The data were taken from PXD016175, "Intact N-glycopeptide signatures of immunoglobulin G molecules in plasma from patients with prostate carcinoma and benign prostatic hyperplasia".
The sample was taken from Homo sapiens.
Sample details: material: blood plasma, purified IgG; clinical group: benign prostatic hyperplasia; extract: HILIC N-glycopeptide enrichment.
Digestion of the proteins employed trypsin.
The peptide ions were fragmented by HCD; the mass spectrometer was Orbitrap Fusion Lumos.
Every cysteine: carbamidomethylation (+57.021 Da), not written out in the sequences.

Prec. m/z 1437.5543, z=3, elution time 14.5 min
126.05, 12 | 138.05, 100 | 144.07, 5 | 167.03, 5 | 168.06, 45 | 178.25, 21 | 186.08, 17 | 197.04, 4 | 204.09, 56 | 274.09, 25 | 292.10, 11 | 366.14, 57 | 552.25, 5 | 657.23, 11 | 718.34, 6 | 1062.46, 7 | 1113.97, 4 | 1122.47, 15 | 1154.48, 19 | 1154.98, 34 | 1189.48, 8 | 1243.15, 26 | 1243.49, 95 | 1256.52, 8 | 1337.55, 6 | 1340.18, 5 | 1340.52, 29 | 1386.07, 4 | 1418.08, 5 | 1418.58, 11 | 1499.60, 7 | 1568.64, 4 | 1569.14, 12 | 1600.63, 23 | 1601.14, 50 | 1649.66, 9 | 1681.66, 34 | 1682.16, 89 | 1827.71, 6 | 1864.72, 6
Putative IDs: no confident match
Neutral mass: 4309.641 Da